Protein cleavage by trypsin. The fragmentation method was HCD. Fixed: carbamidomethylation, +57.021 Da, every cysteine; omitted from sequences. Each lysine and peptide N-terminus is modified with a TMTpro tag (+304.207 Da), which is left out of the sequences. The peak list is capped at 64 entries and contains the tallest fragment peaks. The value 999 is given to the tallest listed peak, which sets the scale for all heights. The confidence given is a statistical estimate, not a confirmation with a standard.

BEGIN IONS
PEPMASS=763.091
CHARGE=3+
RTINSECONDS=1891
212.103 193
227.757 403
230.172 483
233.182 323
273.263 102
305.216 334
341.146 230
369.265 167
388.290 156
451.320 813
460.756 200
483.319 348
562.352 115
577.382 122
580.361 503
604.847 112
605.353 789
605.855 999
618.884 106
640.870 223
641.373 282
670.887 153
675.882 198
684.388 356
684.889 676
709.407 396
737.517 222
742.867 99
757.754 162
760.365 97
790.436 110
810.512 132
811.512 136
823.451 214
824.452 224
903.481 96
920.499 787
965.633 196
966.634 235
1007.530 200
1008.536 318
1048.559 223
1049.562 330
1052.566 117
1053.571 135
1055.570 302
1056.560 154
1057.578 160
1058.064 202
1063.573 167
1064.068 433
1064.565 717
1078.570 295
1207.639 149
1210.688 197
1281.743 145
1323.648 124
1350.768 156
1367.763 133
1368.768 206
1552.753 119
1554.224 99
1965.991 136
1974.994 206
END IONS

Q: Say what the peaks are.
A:
451.320 → y1 +K
580.361 → y2 +E
709.407 → y3 +E
823.451 → y4 +N
920.499 → y5 +P
460.756 → y5²⁺
1007.530 → y6 +S
1078.570 → y7 +A
737.517 → b1 +K
369.265 → b1²⁺
965.633 → b3 +LD
483.319 → b3²⁺
605.353 → b5²⁺ +ED
640.870 → b6²⁺ +A
1367.763 → b7 +S
684.388 → b7²⁺
562.352 → y2-H2O
903.481 → y5-NH3
675.882 → b7-NH3²⁺
341.146 → internal-PNE
305.216 → cleaved tag
605.855 → b5²⁺ iso1
641.373 → b6²⁺ iso1
824.452 → y4 iso1
966.634 → b3 iso1
1368.768 → b7 iso1

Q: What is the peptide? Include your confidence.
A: KLDEDASPNEEK [99%]